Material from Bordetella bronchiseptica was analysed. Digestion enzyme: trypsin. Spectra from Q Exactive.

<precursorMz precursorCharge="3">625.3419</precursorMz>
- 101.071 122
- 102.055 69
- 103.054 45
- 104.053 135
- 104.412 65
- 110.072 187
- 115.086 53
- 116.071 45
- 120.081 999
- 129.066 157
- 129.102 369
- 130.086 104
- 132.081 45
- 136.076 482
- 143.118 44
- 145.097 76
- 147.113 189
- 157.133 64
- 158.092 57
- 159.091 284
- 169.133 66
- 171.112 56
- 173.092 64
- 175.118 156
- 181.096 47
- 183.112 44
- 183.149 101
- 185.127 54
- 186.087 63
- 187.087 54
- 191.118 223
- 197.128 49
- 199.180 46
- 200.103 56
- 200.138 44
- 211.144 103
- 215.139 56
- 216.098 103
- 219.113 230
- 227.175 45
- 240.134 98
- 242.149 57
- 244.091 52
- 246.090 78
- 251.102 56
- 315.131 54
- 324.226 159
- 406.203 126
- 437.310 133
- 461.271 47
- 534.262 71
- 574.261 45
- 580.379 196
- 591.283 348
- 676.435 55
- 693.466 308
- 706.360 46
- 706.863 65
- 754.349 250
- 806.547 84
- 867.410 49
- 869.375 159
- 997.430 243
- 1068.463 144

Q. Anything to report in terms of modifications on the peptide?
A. None to report.

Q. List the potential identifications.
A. KQPLIIIAGADYGQGSSR, 0.99

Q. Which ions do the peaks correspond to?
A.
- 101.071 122 [imm. Q]
- 102.055 69 [?]
- 103.054 45 [?]
- 104.053 135 [?]
- 104.412 65 [?]
- 110.072 187 [?]
- 115.086 53 [?]
- 116.071 45 [?]
- 120.081 999 [b2-H2O++]
- 129.066 157 [int(AG)]
- 129.102 369 [?]
- 130.086 104 [?]
- 132.081 45 [?]
- 136.076 482 [imm. Y]
- 143.118 44 [?]
- 145.097 76 [?]
- 147.113 189 [?]
- 157.133 64 [int(IA-CO)]
- 158.092 57 [y1-NH3]
- 159.091 284 [?]
- 169.133 66 [?]
- 171.112 56 [?]
- 173.092 64 [?]
- 175.118 156 [y1]
- 181.096 47 [?]
- 183.112 44 [?]
- 183.149 101 [int(PL-CO)]
- 185.127 54 [int(IA)]
- 186.087 63 [int(GQ)]
- 187.087 54 [?]
- 191.118 223 [?]
- 197.128 49 [?]
- 199.180 46 [int(LI-CO)]
- 200.103 56 [int(AGA)]
- 200.138 44 [?]
- 211.144 103 [int(PL)]
- 215.139 56 [?]
- 216.098 103 [?]
- 219.113 230 [?]
- 227.175 45 [int(LI)]
- 240.134 98 [b2-NH3]
- 242.149 57 [int(IAG)]
- 244.091 52 [int(GAD)]
- 246.090 78 [?]
- 251.102 56 [?]
- 315.131 54 [int(AGAD)]
- 324.226 159 [int(PLI)]
- 406.203 126 [y4]
- 437.310 133 [int(PLII)]
- 461.271 47 [?]
- 534.262 71 [y5]
- 574.261 45 [y6-NH3]
- 580.379 196 [b5]
- 591.283 348 [y6]
- 676.435 55 [b6-NH3]
- 693.466 308 [b6]
- 706.360 46 [?]
- 706.863 65 [?]
- 754.349 250 [y7]
- 806.547 84 [b7]
- 867.410 49 [?]
- 869.375 159 [y8]
- 997.430 243 [y10]
- 1068.463 144 [y11]